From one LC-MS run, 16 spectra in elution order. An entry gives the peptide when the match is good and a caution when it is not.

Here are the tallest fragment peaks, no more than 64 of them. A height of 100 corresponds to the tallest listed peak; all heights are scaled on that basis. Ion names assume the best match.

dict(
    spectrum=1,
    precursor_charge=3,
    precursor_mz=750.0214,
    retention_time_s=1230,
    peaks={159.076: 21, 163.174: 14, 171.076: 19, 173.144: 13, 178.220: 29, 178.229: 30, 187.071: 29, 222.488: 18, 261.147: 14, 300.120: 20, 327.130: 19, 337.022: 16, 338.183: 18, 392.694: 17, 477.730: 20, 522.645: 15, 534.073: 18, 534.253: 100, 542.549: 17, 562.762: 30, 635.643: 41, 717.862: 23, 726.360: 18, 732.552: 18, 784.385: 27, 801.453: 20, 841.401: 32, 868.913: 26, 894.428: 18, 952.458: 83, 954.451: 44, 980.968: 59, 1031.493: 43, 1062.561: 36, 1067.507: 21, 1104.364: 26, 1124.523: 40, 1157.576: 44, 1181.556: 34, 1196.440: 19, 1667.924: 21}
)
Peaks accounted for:
159.076 → a2
171.076 → internal P[Oxidation]G
187.071 → b2
300.120 → internal P[Oxidation]GE
327.130 → b4-H2O
392.694 → y8(2+)
477.730 → y10(2+)
534.253 → y11(2+)
562.762 → b12(2+)
726.360 → b8
784.385 → y8
841.401 → y9
952.458 → y20(2+)
954.451 → y10
980.968 → y21(2+)
1031.493 → y22(2+)
1067.507 → y11
1124.523 → b12
1181.556 → b13
Interpretation: GETGPAGRP[Oxidation]GEVGP[Oxidation]P[Oxidation]GP[Oxidation]P[Oxidation]GPAGEK
Certainty: 20%
Other contenders: GETGPAGRP[Oxidation]GEVGP[Oxidation]P[Oxidation]GPP[Oxidation]GP[Oxidation]AGEK (prob. 20%)
The site of the modification is ambiguous.

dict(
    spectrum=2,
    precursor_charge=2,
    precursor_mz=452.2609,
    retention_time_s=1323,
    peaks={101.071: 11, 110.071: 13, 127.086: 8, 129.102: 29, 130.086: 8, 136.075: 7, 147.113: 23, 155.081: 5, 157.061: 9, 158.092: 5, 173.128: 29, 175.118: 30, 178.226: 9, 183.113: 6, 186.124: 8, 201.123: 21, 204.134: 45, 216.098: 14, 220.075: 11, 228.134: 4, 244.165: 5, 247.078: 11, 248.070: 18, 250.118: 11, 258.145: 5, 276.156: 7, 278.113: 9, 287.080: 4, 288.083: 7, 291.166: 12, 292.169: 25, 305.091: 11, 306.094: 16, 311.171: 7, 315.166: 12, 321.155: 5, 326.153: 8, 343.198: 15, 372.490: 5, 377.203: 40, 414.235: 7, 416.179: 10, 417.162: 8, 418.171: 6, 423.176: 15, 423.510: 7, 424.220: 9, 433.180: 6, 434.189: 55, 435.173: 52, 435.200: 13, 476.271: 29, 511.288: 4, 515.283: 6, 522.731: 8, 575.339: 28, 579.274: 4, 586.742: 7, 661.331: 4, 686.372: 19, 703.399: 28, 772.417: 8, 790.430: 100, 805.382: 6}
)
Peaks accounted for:
101.071 → imm Q
129.102 → y1-H2O
130.086 → y1-NH3
147.113 → y1
173.128 → a2
183.113 → b2-H2O
201.123 → b2
258.145 → y2-H2O
276.156 → y2
311.171 → b3-H2O
315.166 → internal SQV
343.198 → y6-H2O(2+)
377.203 → y3
414.235 → internal SQVV
476.271 → y4
575.339 → y5
686.372 → y6-NH3
703.399 → y6
772.417 → y7-H2O
790.430 → y7
Interpretation: ISQVVTEK
Certainty: 99%

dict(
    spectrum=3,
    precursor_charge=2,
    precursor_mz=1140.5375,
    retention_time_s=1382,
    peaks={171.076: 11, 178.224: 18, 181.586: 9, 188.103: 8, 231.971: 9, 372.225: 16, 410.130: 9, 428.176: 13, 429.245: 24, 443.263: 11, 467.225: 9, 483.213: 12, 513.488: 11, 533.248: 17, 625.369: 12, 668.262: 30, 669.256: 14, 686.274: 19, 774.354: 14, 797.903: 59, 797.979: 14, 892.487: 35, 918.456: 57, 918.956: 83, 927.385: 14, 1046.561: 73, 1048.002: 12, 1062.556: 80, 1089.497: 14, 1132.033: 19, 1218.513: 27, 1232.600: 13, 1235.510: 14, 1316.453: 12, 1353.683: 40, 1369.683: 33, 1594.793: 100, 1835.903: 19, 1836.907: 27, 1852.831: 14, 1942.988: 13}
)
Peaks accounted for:
171.076 → internal P[Oxidation]G
372.225 → y4
429.245 → y5
533.248 → internal P[Oxidation]GAPGH
625.369 → y7
668.262 → b8-H2O
686.274 → b8
797.903 → y18(2+)
892.487 → y10
918.456 → y21(2+)
918.956 → y21(2+) M+1
927.385 → b11
1062.556 → y12
1132.033 → precursor-NH3(2+)
1218.513 → b14
1353.683 → y15
1594.793 → y18
1835.903 → y21
1836.907 → y21 M+1
Interpretation: GENGSP[Oxidation]GAP[Oxidation]GAPGHP[Oxidation]GPP[Oxidation]GPVGPAGK
Certainty: 35%

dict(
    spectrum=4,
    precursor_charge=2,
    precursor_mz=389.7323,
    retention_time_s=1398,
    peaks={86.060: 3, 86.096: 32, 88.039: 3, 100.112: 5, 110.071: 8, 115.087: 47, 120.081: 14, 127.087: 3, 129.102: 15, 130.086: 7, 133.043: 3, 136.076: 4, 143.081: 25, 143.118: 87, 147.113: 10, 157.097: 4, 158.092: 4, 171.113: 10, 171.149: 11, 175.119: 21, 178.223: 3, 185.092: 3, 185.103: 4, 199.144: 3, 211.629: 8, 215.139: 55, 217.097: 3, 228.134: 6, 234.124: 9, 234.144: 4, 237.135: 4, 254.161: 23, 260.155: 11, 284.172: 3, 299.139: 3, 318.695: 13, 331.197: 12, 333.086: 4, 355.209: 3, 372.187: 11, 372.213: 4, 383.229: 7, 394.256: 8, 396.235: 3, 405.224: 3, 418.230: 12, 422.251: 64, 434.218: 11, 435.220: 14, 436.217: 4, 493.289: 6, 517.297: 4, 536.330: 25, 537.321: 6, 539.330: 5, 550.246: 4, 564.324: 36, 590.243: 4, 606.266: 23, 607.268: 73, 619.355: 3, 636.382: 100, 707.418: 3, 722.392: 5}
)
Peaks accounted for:
115.087 → a2
143.081 → b2
215.139 → y2
318.695 → y6(2+)
383.229 → y4
396.235 → b4
422.251 → internal APRP
493.289 → b5
536.330 → a6
539.330 → y5
564.324 → b6
619.355 → y6-NH3
636.382 → y6
707.418 → y7
Interpretation: AAPRPAPV
Certainty: 99%

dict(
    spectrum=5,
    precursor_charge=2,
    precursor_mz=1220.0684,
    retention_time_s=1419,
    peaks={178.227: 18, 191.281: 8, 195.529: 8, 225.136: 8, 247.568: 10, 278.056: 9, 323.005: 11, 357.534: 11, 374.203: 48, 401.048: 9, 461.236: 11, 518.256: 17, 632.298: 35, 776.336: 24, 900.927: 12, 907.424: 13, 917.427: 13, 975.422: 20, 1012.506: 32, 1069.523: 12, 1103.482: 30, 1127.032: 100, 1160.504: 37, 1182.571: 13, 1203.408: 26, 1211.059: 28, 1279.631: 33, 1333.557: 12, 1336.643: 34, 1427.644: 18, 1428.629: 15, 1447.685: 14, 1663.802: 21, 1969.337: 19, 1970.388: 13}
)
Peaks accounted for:
374.203 → y4
461.236 → y5
518.256 → y6
632.298 → y7
776.336 → b8
900.927 → y20(2+)
975.422 → b11
1012.506 → y11
1069.523 → y12
1103.482 → b12
1127.032 → y25(2+)
1160.504 → b13
1182.571 → y13
1211.059 → precursor-H2O(2+)
1279.631 → y14
1336.643 → y15
1427.644 → b16
1447.685 → y16-NH3
1663.802 → y19
Interpretation: GEP[Oxidation]GPQGHAGAQGPP[Oxidation]GPP[Oxidation]GINGSP[Oxidation]GGK
Certainty: 65%

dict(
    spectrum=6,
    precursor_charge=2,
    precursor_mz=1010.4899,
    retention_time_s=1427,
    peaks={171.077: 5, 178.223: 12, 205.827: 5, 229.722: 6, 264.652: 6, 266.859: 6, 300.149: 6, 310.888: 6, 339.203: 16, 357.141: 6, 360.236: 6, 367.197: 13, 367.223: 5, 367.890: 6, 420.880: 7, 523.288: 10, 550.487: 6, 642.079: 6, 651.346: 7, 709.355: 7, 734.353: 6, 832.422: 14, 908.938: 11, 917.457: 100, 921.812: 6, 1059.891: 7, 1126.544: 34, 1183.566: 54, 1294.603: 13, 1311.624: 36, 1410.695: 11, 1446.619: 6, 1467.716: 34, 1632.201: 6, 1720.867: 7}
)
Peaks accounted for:
171.077 → internal P[Oxidation]G
357.141 → b4
360.236 → y3
367.197 → internal P[Oxidation]GPV
523.288 → internal P[Oxidation]GPVGV
709.355 → b8
734.353 → y15(2+)
832.422 → y17(2+)
908.938 → y19-NH3(2+)
917.457 → y19(2+)
1126.544 → y11
1183.566 → y12
1294.603 → y13-NH3
1311.624 → y13
1410.695 → y14
1467.716 → y15
1720.867 → y18
Interpretation: GEP[Oxidation]GPVGVQGP[Oxidation]P[Oxidation]GPAGEEGKR
Certainty: 20%
Other contenders: GEP[Oxidation]GPVGVQGPP[Oxidation]GP[Oxidation]AGEEGKR (prob. 20%)
The site of the modification is ambiguous.

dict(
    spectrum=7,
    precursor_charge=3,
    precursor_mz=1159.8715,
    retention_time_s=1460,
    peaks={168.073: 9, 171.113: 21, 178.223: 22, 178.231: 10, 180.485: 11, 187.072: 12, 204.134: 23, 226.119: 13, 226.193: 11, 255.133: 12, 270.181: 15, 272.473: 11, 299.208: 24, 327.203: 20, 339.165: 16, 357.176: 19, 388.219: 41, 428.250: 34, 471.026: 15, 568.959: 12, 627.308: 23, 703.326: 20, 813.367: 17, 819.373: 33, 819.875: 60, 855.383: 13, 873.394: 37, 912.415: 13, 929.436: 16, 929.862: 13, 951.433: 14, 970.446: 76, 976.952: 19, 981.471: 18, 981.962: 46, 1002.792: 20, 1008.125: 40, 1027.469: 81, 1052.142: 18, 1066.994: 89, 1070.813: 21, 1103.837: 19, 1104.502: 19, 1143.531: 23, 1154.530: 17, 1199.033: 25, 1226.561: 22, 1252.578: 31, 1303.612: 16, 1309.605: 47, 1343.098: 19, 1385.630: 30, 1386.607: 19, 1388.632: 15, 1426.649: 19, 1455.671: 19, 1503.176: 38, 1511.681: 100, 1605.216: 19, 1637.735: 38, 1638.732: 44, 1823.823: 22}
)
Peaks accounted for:
171.113 → b2
187.072 → internal GE
204.134 → y2
226.119 → internal PQ
270.181 → b3
299.208 → a4
327.203 → b4
703.326 → y7
819.373 → y18(2+)
819.875 → y18(2+) M+1
855.383 → y9-H2O
873.394 → y9
970.446 → y10
1027.469 → y11
1104.502 → b25-H2O(2+)
1252.578 → y13
1309.605 → y14
1426.649 → y31(2+)
1503.176 → y33-NH3(2+)
1511.681 → y33(2+)
1637.735 → y18
1638.732 → y18 M+1
Interpretation: GLVGEP[Oxidation]GP[Oxidation]AGSKGESGNKGEP[Oxidation]GSAGPQGPP[Oxidation]GPSGEEGK
Certainty: 35%

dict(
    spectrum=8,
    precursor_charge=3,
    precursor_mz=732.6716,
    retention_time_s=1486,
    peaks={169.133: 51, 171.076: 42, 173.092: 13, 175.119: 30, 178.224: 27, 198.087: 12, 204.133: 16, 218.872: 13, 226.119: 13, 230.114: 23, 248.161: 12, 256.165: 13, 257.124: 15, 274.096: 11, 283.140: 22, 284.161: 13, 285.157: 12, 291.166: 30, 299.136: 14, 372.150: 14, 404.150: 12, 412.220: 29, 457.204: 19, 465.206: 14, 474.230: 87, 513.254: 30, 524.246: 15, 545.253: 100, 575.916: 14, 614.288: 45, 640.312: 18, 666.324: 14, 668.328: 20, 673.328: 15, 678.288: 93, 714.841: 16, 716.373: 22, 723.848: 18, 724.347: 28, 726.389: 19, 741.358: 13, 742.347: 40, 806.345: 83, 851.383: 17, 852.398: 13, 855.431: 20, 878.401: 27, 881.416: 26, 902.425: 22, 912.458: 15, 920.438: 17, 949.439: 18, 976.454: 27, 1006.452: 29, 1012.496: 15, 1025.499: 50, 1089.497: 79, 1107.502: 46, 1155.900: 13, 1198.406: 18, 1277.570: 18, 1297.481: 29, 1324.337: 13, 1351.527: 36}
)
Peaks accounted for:
171.076 → internal P[Oxidation]G
175.119 → y1
226.119 → internal AGP
230.114 → internal AGT
257.124 → b4
284.161 → internal P[Oxidation]GL
412.220 → internal P[Oxidation]GLQ
457.204 → y4-NH3
474.230 → y4
513.254 → y10-CH4SO(2+)
524.246 → b7
545.253 → y10(2+)
614.288 → y6-CH4SO
678.288 → y6
742.347 → y7-CH4SO
806.345 → y7
855.431 → y8-CH4SO
878.401 → b11
912.458 → y9-CH4SO
949.439 → b12
976.454 → y9
1006.452 → b13
1025.499 → y10-CH4SO
1089.497 → y10
1107.502 → b14
1277.570 → b16
Interpretation: GAAGPP[Oxidation]GP[Oxidation]P[Oxidation]GAAGTP[Oxidation]GLQGM[Oxidation]P[Oxidation]GER
Certainty: 60%
Other contenders: GAAGP[Oxidation]P[Oxidation]GPP[Oxidation]GAAGTP[Oxidation]GLQGM[Oxidation]P[Oxidation]GER (prob. 10%)
The site of the modification is ambiguous.

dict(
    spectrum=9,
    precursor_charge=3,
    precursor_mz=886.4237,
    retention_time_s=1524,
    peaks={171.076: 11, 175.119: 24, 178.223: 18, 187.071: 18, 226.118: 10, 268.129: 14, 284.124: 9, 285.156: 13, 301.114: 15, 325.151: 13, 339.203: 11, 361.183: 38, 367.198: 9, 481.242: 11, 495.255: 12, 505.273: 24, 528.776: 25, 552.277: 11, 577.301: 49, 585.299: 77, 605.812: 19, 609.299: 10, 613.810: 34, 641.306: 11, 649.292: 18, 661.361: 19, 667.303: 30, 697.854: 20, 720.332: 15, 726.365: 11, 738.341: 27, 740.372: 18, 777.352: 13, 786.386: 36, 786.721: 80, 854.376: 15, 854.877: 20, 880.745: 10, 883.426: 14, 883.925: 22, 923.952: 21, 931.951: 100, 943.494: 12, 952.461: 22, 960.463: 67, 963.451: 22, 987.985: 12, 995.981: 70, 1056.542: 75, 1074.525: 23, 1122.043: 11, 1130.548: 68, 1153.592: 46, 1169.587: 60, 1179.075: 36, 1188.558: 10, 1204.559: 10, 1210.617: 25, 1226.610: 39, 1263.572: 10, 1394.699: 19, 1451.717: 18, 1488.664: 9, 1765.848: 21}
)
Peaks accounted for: -
Interpretation: no peptide assigned

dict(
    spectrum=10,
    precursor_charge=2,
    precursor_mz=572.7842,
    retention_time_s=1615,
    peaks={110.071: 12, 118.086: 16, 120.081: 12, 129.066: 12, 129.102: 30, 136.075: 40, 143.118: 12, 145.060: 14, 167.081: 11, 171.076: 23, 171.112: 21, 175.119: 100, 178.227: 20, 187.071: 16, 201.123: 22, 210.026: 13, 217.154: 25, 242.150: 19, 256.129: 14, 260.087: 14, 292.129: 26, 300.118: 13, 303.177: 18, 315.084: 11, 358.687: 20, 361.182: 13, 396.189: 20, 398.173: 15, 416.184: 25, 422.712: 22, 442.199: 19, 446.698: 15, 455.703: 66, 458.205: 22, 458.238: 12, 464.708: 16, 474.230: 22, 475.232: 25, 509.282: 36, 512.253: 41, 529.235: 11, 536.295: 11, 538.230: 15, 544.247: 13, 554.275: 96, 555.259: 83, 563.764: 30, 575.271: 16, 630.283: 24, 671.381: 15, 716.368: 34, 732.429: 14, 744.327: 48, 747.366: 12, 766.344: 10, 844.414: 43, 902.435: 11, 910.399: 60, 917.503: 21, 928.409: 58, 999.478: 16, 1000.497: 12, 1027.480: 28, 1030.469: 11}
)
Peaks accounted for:
118.086 → y1
145.060 → b2
217.154 → y2
260.087 → b3
455.703 → b9-H2O(2+)
464.708 → b9(2+)
630.283 → b6
671.381 → y6
744.327 → b7
910.399 → b9-H2O
928.409 → b9
999.478 → a10
1000.497 → y9
1027.480 → b10
Interpretation: SGDDVRNPSVV
Certainty: 99%

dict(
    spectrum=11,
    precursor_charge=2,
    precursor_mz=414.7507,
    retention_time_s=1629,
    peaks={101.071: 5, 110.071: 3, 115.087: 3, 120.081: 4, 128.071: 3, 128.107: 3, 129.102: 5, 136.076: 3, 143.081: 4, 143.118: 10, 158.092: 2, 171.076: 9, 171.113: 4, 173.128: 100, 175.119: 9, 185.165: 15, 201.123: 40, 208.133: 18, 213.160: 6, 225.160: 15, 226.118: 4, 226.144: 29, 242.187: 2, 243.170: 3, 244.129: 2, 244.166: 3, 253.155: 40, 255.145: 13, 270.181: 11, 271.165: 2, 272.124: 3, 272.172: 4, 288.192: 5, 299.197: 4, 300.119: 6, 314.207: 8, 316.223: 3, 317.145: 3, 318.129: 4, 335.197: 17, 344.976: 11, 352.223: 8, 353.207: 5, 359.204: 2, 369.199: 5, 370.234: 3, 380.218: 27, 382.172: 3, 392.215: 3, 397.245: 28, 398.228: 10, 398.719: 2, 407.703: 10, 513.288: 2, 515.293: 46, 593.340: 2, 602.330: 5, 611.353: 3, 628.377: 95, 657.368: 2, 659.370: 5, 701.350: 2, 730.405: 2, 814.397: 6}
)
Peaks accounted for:
158.092 → y1-NH3
173.128 → a2
175.119 → y1
185.165 → internal VL-CO
201.123 → b2
213.160 → internal VL
226.118 → internal VGS-H2O
244.129 → internal VGS
255.145 → y2-NH3
270.181 → internal LVG
272.172 → y2
314.207 → b3
359.204 → y3
515.293 → y5
611.353 → y6-NH3
628.377 → y6
Interpretation: TVLVGSPR
Certainty: 95%

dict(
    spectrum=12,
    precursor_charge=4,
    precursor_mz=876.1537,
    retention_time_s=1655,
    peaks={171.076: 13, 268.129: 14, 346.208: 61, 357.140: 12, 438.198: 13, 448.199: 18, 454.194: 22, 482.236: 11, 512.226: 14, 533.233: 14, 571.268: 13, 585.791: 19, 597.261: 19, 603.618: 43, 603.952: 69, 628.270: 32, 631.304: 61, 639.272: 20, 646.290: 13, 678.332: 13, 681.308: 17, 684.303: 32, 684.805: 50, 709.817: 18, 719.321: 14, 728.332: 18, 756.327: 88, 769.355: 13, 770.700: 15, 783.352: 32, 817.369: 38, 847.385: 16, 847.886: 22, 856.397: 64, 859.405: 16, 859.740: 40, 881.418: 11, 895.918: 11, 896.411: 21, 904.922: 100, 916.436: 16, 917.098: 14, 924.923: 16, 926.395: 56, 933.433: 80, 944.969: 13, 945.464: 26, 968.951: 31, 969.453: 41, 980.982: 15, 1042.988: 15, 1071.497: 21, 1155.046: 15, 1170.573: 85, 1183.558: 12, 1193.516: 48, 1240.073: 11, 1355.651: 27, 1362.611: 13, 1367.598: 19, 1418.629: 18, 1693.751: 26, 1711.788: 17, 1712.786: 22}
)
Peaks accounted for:
171.076 → internal P[Oxidation]G
268.129 → internal P[Oxidation]GP
346.208 → y4
357.140 → internal AP[Oxidation]GD
438.198 → internal P[Oxidation]GPP[Oxidation]G
454.194 → internal PP[Oxidation]GAD
512.226 → b11(2+)
571.268 → y19(3+)
585.791 → y13(2+)
597.261 → b13(2+)
603.618 → y20(3+)
603.952 → y20(3+) M+1
628.270 → internal P[Oxidation]GDRGE
631.304 → y7
678.332 → y15(2+)
681.308 → b15(2+)
709.817 → b16(2+)
728.332 → a8
756.327 → b8
783.352 → b17(2+)
817.369 → y9
847.385 → b19(2+)
847.886 → y19-NH3(2+)
856.397 → y19(2+)
859.405 → y29(3+)
859.740 → y29(3+) M+1
896.411 → y20-NH3(2+)
904.922 → y20(2+)
924.923 → y21-NH3(2+)
926.395 → b10
933.433 → y21(2+)
945.464 → y10
968.951 → y22(2+)
969.453 → y22(2+) M+1
1155.046 → y26(2+)
1170.573 → y13
1183.558 → y27(2+)
1193.516 → b13
1240.073 → y28(2+)
1355.651 → y15
1362.611 → b31-H2O(2+)
1418.629 → b16
1693.751 → b19
1711.788 → y19
1712.786 → y19 M+1
Interpretation: GAP[Oxidation]GDRGEP[Oxidation]GPP[Oxidation]GPAGFAGPP[Oxidation]GADGQPGAKGEP[Oxidation]GDAGAK
Certainty: 35%

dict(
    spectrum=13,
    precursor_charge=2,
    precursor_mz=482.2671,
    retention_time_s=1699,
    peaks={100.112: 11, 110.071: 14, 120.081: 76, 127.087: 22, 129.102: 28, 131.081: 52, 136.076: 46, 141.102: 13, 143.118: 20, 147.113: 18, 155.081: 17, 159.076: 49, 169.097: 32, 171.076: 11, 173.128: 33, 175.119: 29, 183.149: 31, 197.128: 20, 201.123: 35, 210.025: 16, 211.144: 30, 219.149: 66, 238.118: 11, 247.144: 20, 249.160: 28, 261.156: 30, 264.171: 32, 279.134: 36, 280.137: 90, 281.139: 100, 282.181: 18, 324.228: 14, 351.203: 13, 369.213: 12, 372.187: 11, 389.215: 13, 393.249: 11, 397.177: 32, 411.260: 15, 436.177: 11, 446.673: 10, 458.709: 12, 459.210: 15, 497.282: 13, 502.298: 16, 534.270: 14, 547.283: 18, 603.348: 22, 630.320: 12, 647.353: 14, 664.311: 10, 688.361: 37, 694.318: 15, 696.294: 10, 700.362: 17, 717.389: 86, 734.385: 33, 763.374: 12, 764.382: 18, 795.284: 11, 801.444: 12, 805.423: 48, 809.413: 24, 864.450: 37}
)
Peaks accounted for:
120.081 → imm F
129.102 → y1-H2O
147.113 → y1
219.149 → a2
247.144 → b2
261.156 → y3
372.187 → y4-NH3
389.215 → y4
502.298 → y5
603.348 → y6
700.362 → y7-NH3
717.389 → y7
864.450 → y8
Interpretation: VFNTLQGGK
Certainty: 99%

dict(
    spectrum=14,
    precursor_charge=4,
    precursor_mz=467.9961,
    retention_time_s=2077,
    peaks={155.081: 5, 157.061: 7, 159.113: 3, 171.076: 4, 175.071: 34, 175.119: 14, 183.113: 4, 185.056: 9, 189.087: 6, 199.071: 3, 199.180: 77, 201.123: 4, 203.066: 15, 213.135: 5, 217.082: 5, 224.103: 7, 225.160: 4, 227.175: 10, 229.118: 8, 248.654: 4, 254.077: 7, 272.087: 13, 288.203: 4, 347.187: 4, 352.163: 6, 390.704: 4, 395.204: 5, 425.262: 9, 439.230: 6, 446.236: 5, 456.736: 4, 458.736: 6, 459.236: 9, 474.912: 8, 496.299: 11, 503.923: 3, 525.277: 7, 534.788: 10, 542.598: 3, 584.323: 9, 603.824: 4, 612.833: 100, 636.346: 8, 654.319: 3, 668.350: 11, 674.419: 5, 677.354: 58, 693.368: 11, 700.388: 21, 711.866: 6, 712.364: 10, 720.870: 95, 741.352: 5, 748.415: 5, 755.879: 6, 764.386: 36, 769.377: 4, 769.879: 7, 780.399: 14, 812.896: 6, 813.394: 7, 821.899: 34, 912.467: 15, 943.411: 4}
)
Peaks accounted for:
157.061 → internal SS-H2O
175.071 → internal SS
175.119 → y1
185.056 → internal DS-H2O
189.087 → internal SE-CO
199.071 → internal SE-H2O
199.180 → a2
201.123 → internal ID-CO
203.066 → internal DS
213.135 → y3(2+)
217.082 → internal SE
227.175 → b2
229.118 → internal ID
248.654 → y4(2+)
288.203 → y2
425.262 → y3
456.736 → y8(2+)
496.299 → y4
534.788 → y9(2+)
584.323 → y10(2+)
603.824 → y11-H2O(2+)
612.833 → y11(2+)
668.350 → y12-H2O(2+)
677.354 → y12(2+)
700.388 → y6
711.866 → y13-H2O(2+)
712.364 → y13-NH3(2+)
720.870 → y13(2+)
755.879 → y14-NH3(2+)
764.386 → y14(2+)
812.896 → y15-H2O(2+)
813.394 → y15-NH3(2+)
821.899 → y15(2+)
912.467 → y8
Interpretation: LIDSSEGVRPDGFAHIR
Certainty: 99%

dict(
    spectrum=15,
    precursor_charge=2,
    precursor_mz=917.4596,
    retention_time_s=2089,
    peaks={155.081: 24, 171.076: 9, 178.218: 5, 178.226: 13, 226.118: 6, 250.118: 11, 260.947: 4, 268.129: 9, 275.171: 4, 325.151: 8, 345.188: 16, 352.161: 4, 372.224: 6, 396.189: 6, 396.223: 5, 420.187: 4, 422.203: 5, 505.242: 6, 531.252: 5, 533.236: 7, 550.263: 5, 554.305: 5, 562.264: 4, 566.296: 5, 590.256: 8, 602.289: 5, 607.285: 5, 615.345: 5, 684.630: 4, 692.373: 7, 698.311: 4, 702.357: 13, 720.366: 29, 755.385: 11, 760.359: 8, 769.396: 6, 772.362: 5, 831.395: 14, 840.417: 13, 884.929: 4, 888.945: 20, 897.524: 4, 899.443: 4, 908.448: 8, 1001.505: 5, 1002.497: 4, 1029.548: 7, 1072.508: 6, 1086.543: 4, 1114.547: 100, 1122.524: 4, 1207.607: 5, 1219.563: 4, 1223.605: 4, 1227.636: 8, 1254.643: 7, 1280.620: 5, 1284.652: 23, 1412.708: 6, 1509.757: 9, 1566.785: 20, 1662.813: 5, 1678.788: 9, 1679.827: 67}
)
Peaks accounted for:
155.081 → b2
171.076 → internal P[Oxidation]G
226.118 → internal PQ
250.118 → b3-H2O
268.129 → b3
325.151 → b4
345.188 → y3
396.189 → internal P[Oxidation]GPQ
396.223 → internal PQGL
422.203 → b5
531.252 → y5
533.236 → b6-NH3
550.263 → b6
566.296 → internal P[Oxidation]GPQGL
590.256 → b7-NH3
602.289 → y6
607.285 → b7
692.373 → a8
702.357 → b8-H2O
720.366 → b8
755.385 → y16(2+)
760.359 → y8
831.395 → y9
840.417 → y18(2+)
888.945 → y19(2+)
908.448 → precursor-H2O(2+)
1001.505 → y11
1114.547 → y12
1227.636 → y13
1284.652 → y14
1412.708 → y15
1509.757 → y16
1566.785 → y17
1662.813 → y18-NH3
1679.827 → y18
Interpretation: GPP[Oxidation]GPQGLP[Oxidation]GLAGTAGEP[Oxidation]GR
Certainty: 75%

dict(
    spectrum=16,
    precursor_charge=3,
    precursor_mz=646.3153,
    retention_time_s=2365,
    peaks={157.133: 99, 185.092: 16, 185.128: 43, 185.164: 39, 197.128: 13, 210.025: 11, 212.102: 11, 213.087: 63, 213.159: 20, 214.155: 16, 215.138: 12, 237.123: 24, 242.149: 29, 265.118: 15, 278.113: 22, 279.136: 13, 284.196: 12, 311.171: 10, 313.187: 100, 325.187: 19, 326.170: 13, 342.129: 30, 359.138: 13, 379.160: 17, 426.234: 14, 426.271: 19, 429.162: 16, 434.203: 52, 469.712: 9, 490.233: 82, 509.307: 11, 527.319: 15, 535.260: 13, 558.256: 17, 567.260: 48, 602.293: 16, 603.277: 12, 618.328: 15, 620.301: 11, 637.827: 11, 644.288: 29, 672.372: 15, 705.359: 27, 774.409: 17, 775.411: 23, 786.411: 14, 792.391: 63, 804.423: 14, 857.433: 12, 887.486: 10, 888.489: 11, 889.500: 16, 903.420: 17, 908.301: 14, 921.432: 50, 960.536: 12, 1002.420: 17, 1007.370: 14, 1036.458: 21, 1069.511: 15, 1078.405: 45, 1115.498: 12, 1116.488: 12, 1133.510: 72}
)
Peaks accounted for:
157.133 → a2
185.092 → internal PD-CO
185.128 → b2
212.102 → internal NP
213.087 → internal PD
214.155 → internal IQ-CO
215.138 → y2-CH4SO
237.123 → internal TY-CO
242.149 → internal IQ
265.118 → internal TY
278.113 → internal YN
279.136 → y2
313.187 → b3
342.129 → internal PDE
359.138 → internal PNM[Oxidation]
379.160 → internal TYN
426.234 → y4-CH4SO
426.271 → b4
429.162 → internal PDES
490.233 → y4
509.307 → b5-H2O
527.319 → b5
535.260 → y10-CH4SO(2+)
558.256 → y10-H2O(2+)
567.260 → y10(2+)
618.328 → y5
644.288 → internal PDESSK
672.372 → b6-H2O
705.359 → y6
786.411 → b7-H2O
792.391 → y7
804.423 → b7
857.433 → y8-CH4SO
903.420 → b16(2+)
921.432 → y8
1036.458 → y9
1069.511 → y10-CH4SO
1115.498 → y10-H2O
1116.488 → y10-NH3
1133.510 → y10
Interpretation: AIQLTYNPDESSKPNM[Oxidation]I
Certainty: 95%

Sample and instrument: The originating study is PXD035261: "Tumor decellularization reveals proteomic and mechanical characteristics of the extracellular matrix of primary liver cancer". The sample analysed here came from Homo sapiens. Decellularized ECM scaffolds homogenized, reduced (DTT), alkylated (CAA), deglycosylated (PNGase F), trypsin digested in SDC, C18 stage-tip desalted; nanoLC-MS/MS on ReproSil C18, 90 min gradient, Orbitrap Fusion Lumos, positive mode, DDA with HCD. Proteolytic enzyme: trypsin. Setup: Orbitrap Fusion Lumos, HCD.